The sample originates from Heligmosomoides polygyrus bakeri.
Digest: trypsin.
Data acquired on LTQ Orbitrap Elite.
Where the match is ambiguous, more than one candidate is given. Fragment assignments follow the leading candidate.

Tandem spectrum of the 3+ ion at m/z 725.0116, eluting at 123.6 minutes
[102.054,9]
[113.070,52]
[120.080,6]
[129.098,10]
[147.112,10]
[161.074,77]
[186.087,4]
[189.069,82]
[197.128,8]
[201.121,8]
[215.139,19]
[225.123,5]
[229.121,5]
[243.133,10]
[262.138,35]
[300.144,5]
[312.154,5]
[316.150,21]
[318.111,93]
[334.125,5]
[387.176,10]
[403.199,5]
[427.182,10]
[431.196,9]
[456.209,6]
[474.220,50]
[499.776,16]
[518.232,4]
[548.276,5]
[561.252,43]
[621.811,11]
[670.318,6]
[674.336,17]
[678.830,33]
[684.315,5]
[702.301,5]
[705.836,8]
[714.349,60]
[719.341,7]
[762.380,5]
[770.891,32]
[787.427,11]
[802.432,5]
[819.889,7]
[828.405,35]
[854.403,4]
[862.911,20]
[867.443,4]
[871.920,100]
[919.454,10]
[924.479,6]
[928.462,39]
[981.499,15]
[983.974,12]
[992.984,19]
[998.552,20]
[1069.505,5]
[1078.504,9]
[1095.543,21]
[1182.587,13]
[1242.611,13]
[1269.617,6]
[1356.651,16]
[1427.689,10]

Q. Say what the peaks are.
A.
ion	m/z
y_1	147.112
y_2	262.138
y_4	474.220
y_5	561.252
y_6	674.336
y_8	924.479
y_9	981.499
y_10	1095.543
y_10++	548.276
y_11	1242.611
y_11++	621.811
y_12	1356.651
y_12++	678.830
y_13	1427.689
y_13++	714.349
y_14++	770.891
y_15++	828.405
y_16++	871.920
y_17++	928.462
y_18++	992.984
b_2	189.069
b_3	318.111
b_4	431.196
b_5	518.232
y_4-H2O	456.209
y_12-NH3++	670.318
y_13-NH3++	705.836
y_14-NH3++	762.380
y_15-NH3++	819.889
y_16-H2O++	862.911
y_17-H2O++	919.454
y_18-H2O++	983.974
a_2	161.074
a_4	403.199
precursor-NH3+++	719.341
internal-AN	186.087
internal-EL-CO	215.139
internal-EL-H2O	225.123
internal-DL	229.121
internal-EL	243.133
internal-LSD	316.150
imm(E)	102.054
imm(F)	120.080

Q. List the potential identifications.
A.
- GMELSDLANFNGHLLSPDDK - almost certain, 99%

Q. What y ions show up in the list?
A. y1, y2, y4, y5, y6, y8, y9, y10, y11, y12, y13, y14, y15, y16, y17 and y18.

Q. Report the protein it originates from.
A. Apyrase (A0A183G8J6), residues 77 to 96 (not unique: other genes encoding it, 1).

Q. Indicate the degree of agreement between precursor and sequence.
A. A theoretical m/z of 725.0125 puts the error at -1.3 ppm.